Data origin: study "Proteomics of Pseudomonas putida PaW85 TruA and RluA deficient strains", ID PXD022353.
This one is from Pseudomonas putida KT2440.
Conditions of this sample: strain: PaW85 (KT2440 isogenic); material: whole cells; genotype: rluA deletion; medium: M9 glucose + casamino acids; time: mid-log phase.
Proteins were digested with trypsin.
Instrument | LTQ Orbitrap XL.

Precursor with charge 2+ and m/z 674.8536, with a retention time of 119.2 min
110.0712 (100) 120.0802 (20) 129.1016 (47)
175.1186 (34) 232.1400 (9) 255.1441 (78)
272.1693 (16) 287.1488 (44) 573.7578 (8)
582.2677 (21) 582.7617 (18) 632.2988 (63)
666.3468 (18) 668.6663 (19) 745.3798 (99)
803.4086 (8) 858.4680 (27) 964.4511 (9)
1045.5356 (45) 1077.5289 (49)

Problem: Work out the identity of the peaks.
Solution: 120.08 imm(F), 175.12 y_1, 255.14 y_2-NH3, 272.17 y_2, 287.15 b_2-NH3, 666.35 precursor-NH3++, 803.41 y_7, 964.45 b_8, 1045.54 y_9, 1077.53 b_9

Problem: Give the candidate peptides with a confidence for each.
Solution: FRELESAMLPR
Reliability: 99%

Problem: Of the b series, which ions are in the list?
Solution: b8 and b9.

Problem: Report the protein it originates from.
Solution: NLPA lipoprotein (plpB, Q88CL5), residues 171 to 181.

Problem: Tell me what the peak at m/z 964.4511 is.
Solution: The ion at m/z 964.4511 is b_8, corresponding to the first 8 residues (FRELESAM), charge 1+.